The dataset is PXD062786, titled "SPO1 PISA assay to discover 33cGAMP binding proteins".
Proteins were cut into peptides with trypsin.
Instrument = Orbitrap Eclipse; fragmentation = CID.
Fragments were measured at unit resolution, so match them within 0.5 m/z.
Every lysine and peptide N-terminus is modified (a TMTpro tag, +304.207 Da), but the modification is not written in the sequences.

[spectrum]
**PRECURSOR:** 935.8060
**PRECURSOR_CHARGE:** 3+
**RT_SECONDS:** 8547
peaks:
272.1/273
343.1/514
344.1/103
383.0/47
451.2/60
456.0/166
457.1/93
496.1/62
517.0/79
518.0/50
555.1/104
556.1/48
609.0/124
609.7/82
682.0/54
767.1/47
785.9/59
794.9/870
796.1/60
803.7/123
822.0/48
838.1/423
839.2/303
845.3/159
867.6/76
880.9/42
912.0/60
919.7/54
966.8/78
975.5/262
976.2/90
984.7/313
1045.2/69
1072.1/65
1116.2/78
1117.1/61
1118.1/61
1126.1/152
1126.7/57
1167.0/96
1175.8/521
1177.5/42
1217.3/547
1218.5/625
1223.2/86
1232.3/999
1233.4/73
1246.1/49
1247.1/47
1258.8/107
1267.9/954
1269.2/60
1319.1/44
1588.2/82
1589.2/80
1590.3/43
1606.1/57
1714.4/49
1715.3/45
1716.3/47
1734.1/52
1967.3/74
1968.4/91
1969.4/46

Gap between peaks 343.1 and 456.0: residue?
Measured gap 112.9 versus residue mass 113.1: a match to leucine or isoleucine (L/I).

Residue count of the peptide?
Residues: 22.

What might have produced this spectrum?
  LVYSYDATPQYQSM[Oxidation]PDAVIAPR (very strong)

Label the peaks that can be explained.
  1232.3 b19++
  1267.9 b20++
  794.9 y14++
  1217.3 b8+
  1175.8 b18++
  343.1 y3+
  838.1 y8+
  984.7 b14++
  272.1 y2+
  975.5 b14-H2O++
  456.0 y4+
  845.3 y15++
  1126.1 b17++
  609.0 b8++ or y6-NH3+
  803.7 b11++
  1258.8 b20-H2O++ or b20-NH3++
  555.1 y5+
  1167.0 b18-NH3++ or b18-H2O++
  1223.2 b19-H2O++
  517.0 b2+
  1045.2 b6+
  682.0 y12++
  556.1 y5+ M+1
  767.1 b4+
  880.9 y16++

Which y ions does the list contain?
y2, y3, y4, y5, y8, y12, y14, y15 and y16.

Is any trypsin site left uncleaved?
Missed sites: 0.

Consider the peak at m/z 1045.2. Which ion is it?
The peak at m/z 1045.2 is b6+: the first 6 residues (LVYSYD), charge 1+.